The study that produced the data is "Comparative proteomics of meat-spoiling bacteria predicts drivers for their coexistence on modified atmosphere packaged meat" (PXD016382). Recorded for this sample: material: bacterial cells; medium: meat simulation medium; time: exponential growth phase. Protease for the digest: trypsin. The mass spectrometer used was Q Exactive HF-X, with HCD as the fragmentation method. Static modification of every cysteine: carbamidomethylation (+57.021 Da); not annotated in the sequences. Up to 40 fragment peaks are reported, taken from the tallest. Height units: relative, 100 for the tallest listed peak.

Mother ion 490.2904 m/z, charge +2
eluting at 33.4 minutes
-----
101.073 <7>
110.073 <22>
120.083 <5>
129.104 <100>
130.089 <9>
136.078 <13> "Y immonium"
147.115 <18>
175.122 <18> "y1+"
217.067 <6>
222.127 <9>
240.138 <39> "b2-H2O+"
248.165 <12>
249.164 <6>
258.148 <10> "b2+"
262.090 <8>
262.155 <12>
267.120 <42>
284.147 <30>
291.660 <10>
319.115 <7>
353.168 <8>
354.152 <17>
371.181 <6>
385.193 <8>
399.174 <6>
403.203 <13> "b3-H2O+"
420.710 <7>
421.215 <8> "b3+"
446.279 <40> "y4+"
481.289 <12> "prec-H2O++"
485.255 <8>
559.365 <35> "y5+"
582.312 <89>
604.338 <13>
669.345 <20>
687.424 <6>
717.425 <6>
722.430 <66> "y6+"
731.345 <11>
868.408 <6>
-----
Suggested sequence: EKYISALR (confidence 98%)
PTMs: none; Calculated mass: 978.5498 Da; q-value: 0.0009; Precursor neutral mass: 978.566 Da; Order taken from the database: E1-K2, S5-L7